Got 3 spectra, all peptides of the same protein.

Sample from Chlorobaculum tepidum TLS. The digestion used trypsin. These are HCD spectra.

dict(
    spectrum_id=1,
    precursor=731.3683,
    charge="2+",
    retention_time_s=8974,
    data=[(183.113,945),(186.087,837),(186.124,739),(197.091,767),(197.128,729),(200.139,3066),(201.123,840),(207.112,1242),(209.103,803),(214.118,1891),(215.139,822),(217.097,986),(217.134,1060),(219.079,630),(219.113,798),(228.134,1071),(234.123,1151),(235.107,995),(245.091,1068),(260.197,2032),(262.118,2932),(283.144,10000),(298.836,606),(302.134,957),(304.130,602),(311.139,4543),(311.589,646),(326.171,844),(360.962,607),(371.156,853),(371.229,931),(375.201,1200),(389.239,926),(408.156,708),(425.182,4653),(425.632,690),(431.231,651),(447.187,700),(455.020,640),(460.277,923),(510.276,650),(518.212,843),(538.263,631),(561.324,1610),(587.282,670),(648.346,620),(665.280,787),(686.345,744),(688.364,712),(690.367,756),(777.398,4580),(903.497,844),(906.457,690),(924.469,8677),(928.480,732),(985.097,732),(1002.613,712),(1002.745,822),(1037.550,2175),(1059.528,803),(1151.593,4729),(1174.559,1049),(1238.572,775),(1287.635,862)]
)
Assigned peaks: [(200.14, "internal NI-CO"), (207.11, "internal FS-CO"), (217.10, "internal FS-H2O"), (228.13, "internal NI"), (234.12, "internal FN-CO"), (235.11, "internal FS"), (260.20, "y2+"), (262.12, "internal FN"), (283.14, "a2+"), (302.13, "internal ETA"), (311.14, "b2+"), (371.23, "y3-H2O+"), (375.20, "internal FNI"), (389.24, "y3+"), (408.16, "b3-NH3+"), (425.18, "b3+"), (460.28, "y4+"), (510.28, "y9-H2O++"), (538.26, "b4+"), (561.32, "y5+"), (690.37, "y6+"), (777.40, "y7+"), (906.46, "y8-H2O+"), (924.47, "y8+"), (1037.55, "y9+"), (1151.59, "y10+")]
Hits:
- YFNIFSETAELK (almost certain)

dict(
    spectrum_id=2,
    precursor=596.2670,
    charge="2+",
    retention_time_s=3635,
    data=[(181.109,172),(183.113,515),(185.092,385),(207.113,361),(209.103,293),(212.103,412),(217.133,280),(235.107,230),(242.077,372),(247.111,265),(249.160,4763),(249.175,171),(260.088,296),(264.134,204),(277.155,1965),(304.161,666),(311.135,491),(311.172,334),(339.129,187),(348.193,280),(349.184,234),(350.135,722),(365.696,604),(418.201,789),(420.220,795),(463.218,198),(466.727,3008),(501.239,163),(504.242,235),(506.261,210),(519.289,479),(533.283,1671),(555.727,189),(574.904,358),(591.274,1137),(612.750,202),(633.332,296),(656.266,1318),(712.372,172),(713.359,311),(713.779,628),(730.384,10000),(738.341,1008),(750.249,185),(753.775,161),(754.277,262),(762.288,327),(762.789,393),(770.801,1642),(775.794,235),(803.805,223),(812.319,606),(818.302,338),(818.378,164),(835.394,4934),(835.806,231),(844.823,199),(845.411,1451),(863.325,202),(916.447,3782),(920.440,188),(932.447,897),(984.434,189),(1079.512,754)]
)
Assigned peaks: [(242.08, "b3-H2O+"), (260.09, "b3+"), (304.16, "y2+"), (339.13, "b4-H2O+"), (418.20, "y7++"), (466.73, "y8++"), (501.24, "y9-H2O++"), (504.24, "y4+"), (591.27, "y5+"), (738.34, "y6+"), (835.39, "y7+"), (932.45, "y8+")]
Hits:
- GDSPPFSAEER (almost certain)
Probably co-isolated: LYADPNVASSR/2 at m/z 596.80, with b2+ 277.16, b3+ 348.19, y3+ 349.18, y4+ 420.22, b4+ 463.22, y5+ 519.29, y6+ 633.33, y7+ 730.38, y8+ 845.41, y9+ 916.45, y10+ 1079.51

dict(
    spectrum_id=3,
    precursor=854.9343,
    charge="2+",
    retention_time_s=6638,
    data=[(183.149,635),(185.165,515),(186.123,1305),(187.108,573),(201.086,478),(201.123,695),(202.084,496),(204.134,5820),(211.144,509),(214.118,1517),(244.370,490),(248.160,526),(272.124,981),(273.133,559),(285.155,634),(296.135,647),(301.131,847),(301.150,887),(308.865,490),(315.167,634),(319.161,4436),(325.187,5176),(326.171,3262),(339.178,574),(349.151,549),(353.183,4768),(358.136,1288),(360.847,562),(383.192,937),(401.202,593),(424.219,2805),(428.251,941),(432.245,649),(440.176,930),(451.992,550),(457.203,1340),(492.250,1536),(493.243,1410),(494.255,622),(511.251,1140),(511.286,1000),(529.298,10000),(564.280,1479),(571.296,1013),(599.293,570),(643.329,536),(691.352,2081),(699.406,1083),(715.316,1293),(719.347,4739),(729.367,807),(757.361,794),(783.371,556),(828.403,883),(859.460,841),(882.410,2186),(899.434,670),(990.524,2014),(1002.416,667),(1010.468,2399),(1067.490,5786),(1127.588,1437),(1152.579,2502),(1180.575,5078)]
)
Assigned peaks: [(183.15, "internal LP-CO"), (186.12, "y2-H2O+"), (187.11, "y2-NH3+"), (204.13, "y2+"), (211.14, "internal LP"), (273.13, "internal HY-CO"), (296.14, "internal SAH"), (301.13, "internal HY"), (301.15, "y3-H2O+"), (319.16, "y3+"), (325.19, "a4+"), (326.17, "internal PLD"), (349.15, "internal YQG"), (353.18, "b4+"), (383.19, "internal PLDG"), (424.22, "b5+"), (432.25, "y4+"), (493.24, "b6-H2O+"), (511.25, "b6+"), (511.29, "y5-H2O+"), (529.30, "y5+"), (564.28, "b7-H2O+"), (643.33, "y12++"), (691.35, "a8+"), (699.41, "y7+"), (719.35, "b8+"), (882.41, "b9+"), (990.52, "y9+"), (1010.47, "b10+"), (1067.49, "b11+"), (1127.59, "y10+"), (1152.58, "a12+"), (1180.58, "b12+")]
Hits:
- (-17.03)-QAGIASAHYQGLPLDGK (almost certain)

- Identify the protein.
  A-factor biosynthesis hotdog domain-containing protein (CT1356, Q8KCQ7).

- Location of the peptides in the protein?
  GDSPPFSAEER (31-41), YFNIFSETAELK (158-169), QAGIASAHYQGLPLDGK (188-204).

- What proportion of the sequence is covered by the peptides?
  40 out of 307 residues (13%).